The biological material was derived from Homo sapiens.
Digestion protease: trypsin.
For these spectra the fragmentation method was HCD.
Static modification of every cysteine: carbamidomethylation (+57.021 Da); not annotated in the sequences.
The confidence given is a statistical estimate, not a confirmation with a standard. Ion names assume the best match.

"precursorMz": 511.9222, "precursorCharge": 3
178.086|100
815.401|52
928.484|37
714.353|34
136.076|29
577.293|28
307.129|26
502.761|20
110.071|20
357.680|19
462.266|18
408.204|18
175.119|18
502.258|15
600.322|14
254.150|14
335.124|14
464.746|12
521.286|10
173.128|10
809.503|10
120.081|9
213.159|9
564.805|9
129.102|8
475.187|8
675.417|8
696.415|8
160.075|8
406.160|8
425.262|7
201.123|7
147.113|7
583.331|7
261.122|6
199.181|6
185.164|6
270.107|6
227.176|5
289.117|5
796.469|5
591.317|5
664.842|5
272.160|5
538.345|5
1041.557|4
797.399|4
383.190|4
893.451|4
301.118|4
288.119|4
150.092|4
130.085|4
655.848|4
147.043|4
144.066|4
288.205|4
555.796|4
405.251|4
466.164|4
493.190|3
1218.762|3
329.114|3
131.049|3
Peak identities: 175.12 y1; 288.21 y2; 462.27 y4; 577.29 y5; 714.35 y6; 357.68 y6^2; 815.40 y7; 408.20 y7^2; 928.48 y8; 464.75 y8^2; 521.29 y9^2; 564.81 y10^2; 600.32 y11^2; 664.84 y12^2; 335.12 b2; 406.16 b3; 493.19 b4; 555.80 y10-H2O^2; 591.32 y11-H2O^2; 178.09 a1; 307.13 a2; 173.13 internal SI-CO; 199.18 internal IL-CO; 201.12 internal SI; 227.18 internal IL; 254.15 internal ASI-H2O; 270.11 internal EAS-H2O; 272.16 internal ASI; 288.12 internal EAS; 110.07 immonium H; 136.08 immonium Y
What it could be:
1. (ac)-YEASILTHDSSIR - confident, 99%
Formula: C66H104N18O24
Calculated mass: 1532.7471 Da
Organism: Homo sapiens
Precursor neutral mass: 1532.745 Da